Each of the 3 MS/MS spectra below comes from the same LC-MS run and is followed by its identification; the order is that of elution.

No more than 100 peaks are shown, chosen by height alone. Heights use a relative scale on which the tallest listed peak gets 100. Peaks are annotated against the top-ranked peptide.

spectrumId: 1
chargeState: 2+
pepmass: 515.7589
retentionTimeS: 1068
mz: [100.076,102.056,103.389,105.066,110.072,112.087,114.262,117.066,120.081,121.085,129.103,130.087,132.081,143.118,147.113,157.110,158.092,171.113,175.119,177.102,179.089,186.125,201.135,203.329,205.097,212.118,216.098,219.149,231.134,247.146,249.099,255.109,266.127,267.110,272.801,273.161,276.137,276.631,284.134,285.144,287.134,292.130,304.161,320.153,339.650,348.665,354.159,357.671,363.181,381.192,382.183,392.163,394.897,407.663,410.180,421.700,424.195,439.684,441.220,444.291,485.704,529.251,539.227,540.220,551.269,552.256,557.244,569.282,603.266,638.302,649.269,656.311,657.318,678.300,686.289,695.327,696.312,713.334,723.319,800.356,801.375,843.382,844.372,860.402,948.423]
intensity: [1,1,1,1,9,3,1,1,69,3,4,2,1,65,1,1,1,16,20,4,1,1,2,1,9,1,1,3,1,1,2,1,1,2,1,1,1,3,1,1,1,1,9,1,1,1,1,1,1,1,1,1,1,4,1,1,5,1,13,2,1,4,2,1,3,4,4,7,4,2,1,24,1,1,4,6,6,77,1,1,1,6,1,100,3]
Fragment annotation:
175.119: y1
304.161: y2
441.220: y3
569.282: y4
285.144: y4²⁺
656.311: y5
713.334: y6
860.402: y7
171.113: b2
157.110: y1-H2O
158.092: y1-NH3
287.134: y2-NH3
424.195: y3-NH3
551.269: y4-H2O
552.256: y4-NH3
276.137: y4-H2O²⁺
276.631: y4-NH3²⁺
638.302: y5-H2O
695.327: y6-H2O
696.312: y6-NH3
843.382: y7-NH3
421.700: y7-H2O²⁺
143.118: a2
177.102: int(FG-CO)
205.097: int(FG)
216.098: int(SQ)
219.149: int(VF-CO)
247.146: int(VF)
249.099: int(HE-H2O)
266.127: int(QH)
267.110: int(HE)
292.130: int(FGS)
410.180: int(GSQH)
102.056: Imm-E
110.072: Imm-H
112.087: Imm-R-NH3
120.081: Imm-F
121.085: Imm-F iso1
657.318: y5 iso1
Best candidate: AVFGSQHER
Reliability: confident, 99%
Calculated mass: 1029.4992 Da
Bonds covered: 7 of 8
Protein match: Protein translocase subunit SecA (secA, A0AA87NRB2)
Stretches of unproven order: A1-V2

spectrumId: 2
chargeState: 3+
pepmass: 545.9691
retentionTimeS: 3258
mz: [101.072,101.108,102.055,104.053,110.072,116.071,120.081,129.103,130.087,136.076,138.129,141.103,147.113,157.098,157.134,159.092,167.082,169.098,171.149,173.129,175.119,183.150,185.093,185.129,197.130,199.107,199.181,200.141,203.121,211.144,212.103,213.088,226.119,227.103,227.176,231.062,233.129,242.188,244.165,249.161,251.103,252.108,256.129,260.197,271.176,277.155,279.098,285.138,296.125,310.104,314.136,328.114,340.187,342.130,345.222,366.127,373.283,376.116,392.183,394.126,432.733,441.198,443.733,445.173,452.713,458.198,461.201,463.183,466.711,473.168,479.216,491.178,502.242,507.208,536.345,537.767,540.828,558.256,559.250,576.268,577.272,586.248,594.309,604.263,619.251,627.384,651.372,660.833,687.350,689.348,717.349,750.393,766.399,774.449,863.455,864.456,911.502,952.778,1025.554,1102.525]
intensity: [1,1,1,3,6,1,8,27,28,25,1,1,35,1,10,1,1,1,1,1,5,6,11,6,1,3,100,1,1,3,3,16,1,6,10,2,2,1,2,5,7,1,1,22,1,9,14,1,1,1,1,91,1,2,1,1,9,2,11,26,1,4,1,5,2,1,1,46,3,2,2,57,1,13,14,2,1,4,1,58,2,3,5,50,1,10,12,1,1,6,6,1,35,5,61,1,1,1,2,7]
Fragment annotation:
175.119: y1
627.384: y5
774.449: y6
911.502: y7
1025.554: y8
185.129: b2
157.134: a2
244.165: a3
102.055: Imm-E
110.072: Imm-H
120.081: Imm-F
Best candidate: IASPELNHFPLLER
Reliability: fairly confident, 90%
Calculated mass: 1634.8780 Da
Bonds covered: 6 of 13
Protein match: AFP-like domain-containing protein (HMPREF9195_00789, A0AA87TF72)
Stretches of unproven order: I1-A2, S3-L6, P10-E13
Likely also present: LLPDDYLIK (2+), giving y1 147.113, b2 227.176, y2 260.197, y3 373.283, y4 536.345, y5 651.372, b6 717.349, y6 766.399, y7 863.455

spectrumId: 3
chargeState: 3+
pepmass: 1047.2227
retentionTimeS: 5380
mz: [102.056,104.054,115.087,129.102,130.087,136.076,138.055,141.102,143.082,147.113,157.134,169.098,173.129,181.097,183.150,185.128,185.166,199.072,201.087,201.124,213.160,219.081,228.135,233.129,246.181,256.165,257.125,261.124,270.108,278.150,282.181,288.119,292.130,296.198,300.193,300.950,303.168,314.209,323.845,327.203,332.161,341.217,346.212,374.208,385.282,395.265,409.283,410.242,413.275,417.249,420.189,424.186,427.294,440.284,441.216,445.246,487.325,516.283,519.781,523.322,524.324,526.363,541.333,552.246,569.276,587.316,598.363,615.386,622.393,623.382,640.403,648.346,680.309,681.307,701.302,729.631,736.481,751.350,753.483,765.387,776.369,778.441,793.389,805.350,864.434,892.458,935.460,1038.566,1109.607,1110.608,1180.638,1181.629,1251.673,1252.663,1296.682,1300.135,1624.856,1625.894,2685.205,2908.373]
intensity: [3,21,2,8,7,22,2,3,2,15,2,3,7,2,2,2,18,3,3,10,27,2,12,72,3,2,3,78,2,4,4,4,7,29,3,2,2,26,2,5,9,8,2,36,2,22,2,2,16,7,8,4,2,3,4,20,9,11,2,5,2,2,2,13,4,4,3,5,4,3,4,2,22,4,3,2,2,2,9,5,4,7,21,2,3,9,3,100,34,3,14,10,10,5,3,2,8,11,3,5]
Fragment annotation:
147.113: y1
246.181: y2
487.325: y4
615.386: y5
778.441: y6
1038.566: y8
519.781: y8²⁺
1109.607: y9
1180.638: y10
1251.673: y11
1624.856: y14
213.160: b2
314.209: b3
413.275: b4
526.363: b5
640.403: b6
753.483: b7
129.102: y1-H2O
130.087: y1-NH3
598.363: y5-NH3
296.198: b3-H2O
395.265: b4-H2O
622.393: b6-H2O
623.382: b6-NH3
1296.682: b13-NH3
185.166: a2
385.282: a4
115.087: int(AA-CO)
141.102: int(AP-CO)
143.082: int(AA)
157.134: int(LA-CO)
169.098: int(AP)
173.129: int(VT-CO)
185.128: int(LA)
201.087: int(AE)
201.124: int(VT)
219.081: int(SM)
228.135: int(IN)
233.129: int(PY-CO)
256.165: int(LAA)
257.125: int(QQ)
261.124: int(PY)
270.108: int(SAE-H2O)
282.181: int(VTV-H2O)
288.119: int(SAE)
292.130: int(YQ)
300.193: int(VTV)
327.203: int(VIN)
332.161: int(APY)
341.217: int(INL)
374.208: int(PYL)
420.189: int(YQQ)
424.186: int(PYY)
440.284: int(VINL)
445.246: int(APYL)
516.283: int(PYLAA)
552.246: int(PYYQ)
587.316: int(PYLAAA)
680.309: int(PYYQQ)
793.389: int(PYYQQL)
102.056: Imm-E
104.054: Imm-M
136.076: Imm-Y
681.307: int(PYYQQ) iso1
1110.608: y9 iso1
Best candidate: IVTVINLADSAESMAPYLAAAPYYQQLVK
Reliability: confident, 99%
Calculated mass: 3138.6311 Da
Bonds covered: 16 of 28
Protein match: S-adenosyl-l-methionine hydroxide adenosyltransferase C-terminal domain-containing protein (HMPREF9195_00383, A0AA87TH62)
Stretches of unproven order: I1-V2, A8-A15, P16-L18, P22-Y23, Q26-L27

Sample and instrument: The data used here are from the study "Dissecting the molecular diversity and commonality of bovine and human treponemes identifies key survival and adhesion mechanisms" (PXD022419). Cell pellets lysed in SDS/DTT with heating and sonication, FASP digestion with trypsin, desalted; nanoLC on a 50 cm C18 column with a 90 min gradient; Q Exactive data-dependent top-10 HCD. Sample details: material: cell pellet. Proteolysis was carried out with trypsin. Instrument used: Q Exactive.